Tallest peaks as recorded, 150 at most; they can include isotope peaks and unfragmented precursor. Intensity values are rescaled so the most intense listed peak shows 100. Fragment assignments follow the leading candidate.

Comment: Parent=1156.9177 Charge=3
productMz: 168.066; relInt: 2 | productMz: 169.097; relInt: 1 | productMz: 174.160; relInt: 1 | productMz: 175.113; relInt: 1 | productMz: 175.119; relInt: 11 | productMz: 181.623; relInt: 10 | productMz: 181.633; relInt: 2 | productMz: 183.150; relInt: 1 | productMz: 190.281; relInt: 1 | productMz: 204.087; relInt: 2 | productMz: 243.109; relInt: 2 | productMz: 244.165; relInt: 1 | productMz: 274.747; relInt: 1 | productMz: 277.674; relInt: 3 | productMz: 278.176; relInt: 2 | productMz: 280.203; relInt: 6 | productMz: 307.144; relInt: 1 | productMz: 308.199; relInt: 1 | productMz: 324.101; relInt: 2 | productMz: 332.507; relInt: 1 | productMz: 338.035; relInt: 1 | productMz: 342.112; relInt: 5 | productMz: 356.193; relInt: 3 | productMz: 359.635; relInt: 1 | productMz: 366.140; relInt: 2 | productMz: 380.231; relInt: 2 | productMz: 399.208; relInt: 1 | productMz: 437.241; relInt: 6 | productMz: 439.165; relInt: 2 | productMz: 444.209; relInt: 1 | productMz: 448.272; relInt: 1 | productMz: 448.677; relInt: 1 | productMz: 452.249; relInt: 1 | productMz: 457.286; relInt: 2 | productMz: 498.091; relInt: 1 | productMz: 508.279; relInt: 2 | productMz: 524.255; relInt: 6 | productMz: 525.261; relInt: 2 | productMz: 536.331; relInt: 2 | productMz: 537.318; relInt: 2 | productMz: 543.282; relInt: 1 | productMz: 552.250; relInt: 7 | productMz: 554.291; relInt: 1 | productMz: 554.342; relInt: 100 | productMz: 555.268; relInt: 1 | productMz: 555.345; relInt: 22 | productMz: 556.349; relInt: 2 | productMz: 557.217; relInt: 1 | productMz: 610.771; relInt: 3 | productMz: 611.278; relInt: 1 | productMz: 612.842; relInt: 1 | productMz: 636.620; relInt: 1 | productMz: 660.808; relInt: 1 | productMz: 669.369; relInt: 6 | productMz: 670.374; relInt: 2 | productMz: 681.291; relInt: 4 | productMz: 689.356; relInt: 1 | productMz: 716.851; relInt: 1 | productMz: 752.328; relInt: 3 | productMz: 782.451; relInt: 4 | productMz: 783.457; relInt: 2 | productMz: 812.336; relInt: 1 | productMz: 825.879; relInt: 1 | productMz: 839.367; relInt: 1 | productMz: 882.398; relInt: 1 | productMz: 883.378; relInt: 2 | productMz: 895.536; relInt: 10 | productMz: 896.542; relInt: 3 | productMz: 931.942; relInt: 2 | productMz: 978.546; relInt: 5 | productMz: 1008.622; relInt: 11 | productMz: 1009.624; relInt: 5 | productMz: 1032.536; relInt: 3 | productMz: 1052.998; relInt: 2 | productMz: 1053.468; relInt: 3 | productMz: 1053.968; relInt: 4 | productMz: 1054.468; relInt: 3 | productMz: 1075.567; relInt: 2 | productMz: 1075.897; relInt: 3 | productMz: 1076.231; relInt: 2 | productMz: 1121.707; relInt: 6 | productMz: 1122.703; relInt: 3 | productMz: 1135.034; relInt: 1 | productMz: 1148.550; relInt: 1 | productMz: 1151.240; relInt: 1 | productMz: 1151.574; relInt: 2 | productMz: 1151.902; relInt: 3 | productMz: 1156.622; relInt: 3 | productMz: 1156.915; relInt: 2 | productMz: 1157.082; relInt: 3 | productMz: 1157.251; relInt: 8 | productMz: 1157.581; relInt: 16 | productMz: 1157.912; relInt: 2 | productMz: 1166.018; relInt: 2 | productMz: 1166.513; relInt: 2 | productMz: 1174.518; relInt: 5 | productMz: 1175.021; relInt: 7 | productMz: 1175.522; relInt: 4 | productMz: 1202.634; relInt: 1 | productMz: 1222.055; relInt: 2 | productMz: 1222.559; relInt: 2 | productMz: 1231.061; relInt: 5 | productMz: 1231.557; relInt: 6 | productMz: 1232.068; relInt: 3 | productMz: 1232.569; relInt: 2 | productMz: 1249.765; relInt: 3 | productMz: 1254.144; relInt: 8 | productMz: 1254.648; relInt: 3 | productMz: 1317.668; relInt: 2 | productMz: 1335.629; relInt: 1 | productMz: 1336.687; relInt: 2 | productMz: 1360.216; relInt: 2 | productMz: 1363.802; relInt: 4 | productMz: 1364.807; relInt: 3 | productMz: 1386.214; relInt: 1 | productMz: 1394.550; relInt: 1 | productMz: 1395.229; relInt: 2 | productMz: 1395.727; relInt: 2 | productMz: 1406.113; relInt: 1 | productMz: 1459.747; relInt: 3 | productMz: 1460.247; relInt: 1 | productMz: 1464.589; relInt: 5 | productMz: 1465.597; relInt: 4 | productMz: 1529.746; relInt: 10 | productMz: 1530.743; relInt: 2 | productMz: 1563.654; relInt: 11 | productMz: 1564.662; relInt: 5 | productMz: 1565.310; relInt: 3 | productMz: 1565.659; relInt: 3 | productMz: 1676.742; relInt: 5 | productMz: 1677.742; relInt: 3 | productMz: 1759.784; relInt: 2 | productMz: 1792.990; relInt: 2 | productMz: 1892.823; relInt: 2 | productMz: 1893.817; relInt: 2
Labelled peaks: 175.12 (y1), 243.11 (int(NQ)), 277.67 (y5++), 278.18 (y5++ iso1), 308.20 (int(PPI)), 324.10 (b3-H2O), 342.11 (b3), 356.19 (int(NQL)), 380.23 (int(PPGK)), 437.24 (int(PPIE)), 439.17 (b4), 444.21 (int(LTDN)), 448.27 (y8++), 457.29 (y4), 508.28 (int(PPIEA)), 524.26 (a5), 525.26 (a5 iso1), 537.32 (y5-NH3), 552.25 (b5), 554.34 (y5), 555.35 (y5 iso1), 556.35 (y5 iso2), 669.37 (y6), 670.37 (y6 iso1), 681.29 (b6), 752.33 (b7), 782.45 (y7), 783.46 (y7 iso1), 839.37 (b8), 895.54 (y8), 896.54 (y8 iso1), 1008.62 (y9), 1009.62 (y9 iso1), 1053.47 (b19++), 1053.97 (b19++ iso1), 1054.47 (b19++ iso2), 1075.57 (y29+++), 1075.90 (y29+++ iso1), 1076.23 (y29+++ iso2), 1121.71 (y10), 1122.70 (y10 iso1), 1151.24 (parent-NH3+++), 1151.57 (parent-NH3+++ iso1), 1151.90 (parent-NH3+++ iso2), 1156.92 (parent+++), 1174.52 (b21++), 1175.02 (b21++ iso1), 1175.52 (b21++ iso2), 1222.06 (b22-H2O++), 1222.56 (b22-H2O++ iso1), 1231.06 (b22++), 1231.56 (b22++ iso1), 1232.07 (b22++ iso2), 1232.57 (b22++ iso3), 1249.77 (y11), 1335.63 (b24-NH3++), 1363.80 (y12), 1364.81 (y12 iso1), 1386.21 (y25-NH3++), 1464.59 (b13), 1465.60 (b13 iso1), 1563.65 (b14), 1564.66 (b14 iso1), 1565.66 (b14 iso2), 1676.74 (b15), 1677.74 (b15 iso1), 1759.78 (b16-H2O), 1792.99 (y16), 1892.82 (b17), 1893.82 (b17 iso1)
Best match: C[Pyro-carbamidomethyl]TPPIEASQC[Carbamidomethyl]HEAVLTDNVNQLLLLDPPGKR, leaning, 70%
Neutral mass: 3467.731 Da

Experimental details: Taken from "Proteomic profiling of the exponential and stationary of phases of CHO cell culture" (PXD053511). Sample organism: Cricetulus griseus. The sample: strain: CHO-K1GS (non-antibody producing); material: cell pellet; medium: CD FortiCHO with 4 mM L-glutamine; treatment: cycloheximide before harvest; dose: 100 µg/ml for 5 min; time: 96 h (exponential phase). Digestion of the proteins employed trypsin. The fragmentation method was HCD, and the measurements were made on Orbitrap Eclipse.